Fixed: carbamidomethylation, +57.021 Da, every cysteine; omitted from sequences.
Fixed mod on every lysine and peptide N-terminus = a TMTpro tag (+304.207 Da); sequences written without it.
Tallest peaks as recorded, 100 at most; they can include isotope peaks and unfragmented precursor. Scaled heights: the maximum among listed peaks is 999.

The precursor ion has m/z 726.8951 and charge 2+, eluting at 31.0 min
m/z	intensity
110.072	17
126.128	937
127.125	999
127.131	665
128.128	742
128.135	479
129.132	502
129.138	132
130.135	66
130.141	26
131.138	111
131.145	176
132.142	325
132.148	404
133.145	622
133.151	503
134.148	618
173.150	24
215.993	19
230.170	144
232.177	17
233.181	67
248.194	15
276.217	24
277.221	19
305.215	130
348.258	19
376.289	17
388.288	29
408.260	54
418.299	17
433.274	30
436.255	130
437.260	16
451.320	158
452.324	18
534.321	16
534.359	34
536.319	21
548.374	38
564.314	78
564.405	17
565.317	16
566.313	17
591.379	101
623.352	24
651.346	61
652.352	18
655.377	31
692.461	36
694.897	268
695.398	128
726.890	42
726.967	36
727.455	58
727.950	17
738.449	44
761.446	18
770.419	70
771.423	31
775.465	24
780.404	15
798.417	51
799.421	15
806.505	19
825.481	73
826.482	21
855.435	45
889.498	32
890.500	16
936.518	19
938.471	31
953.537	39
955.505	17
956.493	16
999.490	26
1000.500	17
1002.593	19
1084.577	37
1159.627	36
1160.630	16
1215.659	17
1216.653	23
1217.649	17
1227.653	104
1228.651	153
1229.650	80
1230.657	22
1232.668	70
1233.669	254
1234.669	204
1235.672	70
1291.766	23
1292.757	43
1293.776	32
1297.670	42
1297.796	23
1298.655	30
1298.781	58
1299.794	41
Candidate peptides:
1) MQSFGM[Oxidation]K (prob. 0.99)
Bonds covered: 6 of 6
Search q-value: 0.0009
Neutral mass: 1451.776 Da
Marked peaks: y1 at 451.320, y3 at 655.377, b1 at 436.255, b2 at 564.314, b3 at 651.346, b4 at 798.417, b5 at 855.435, y2-CH4SO at 534.359, y3-CH4SO at 591.379, y4-CH4SO at 738.449, y5-CH4SO at 825.481, y6-CH4SO at 953.537, b4-H2O at 780.404, b6-CH4SO at 938.471, a1 at 408.260, a2 at 536.319, a3 at 623.352, a4 at 770.419, precursor-CH4SO++ at 694.897, tag ion at 305.215, reporter ion at 126.128, reporter ion at 127.125, reporter ion at 127.131, reporter ion at 128.128, reporter ion at 128.135, reporter ion at 129.132, reporter ion at 129.138, reporter ion at 130.135, reporter ion at 130.141, reporter ion at 131.138, reporter ion at 131.145, reporter ion at 132.142, reporter ion at 132.148, reporter ion at 133.145, reporter ion at 133.151, reporter ion at 134.148, b1 iso1 at 437.260, y1 iso1 at 452.324, b2 iso1 at 565.317, b3 iso1 at 652.352, precursor-CH4SO++ iso1 at 695.398, a4 iso1 at 771.423, b4 iso1 at 799.421, y5-CH4SO iso1 at 826.482

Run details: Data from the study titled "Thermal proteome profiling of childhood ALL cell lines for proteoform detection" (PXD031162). The biological material was derived from Homo sapiens. Sample details: material: cells; health: childhood B cell precursor acute lymphoblastic leukemia; extract: soluble protein after heat treatment; fraction: 56. Digestion enzyme: trypsin. Mass spectrometer Q Exactive HF, fragmentation HCD.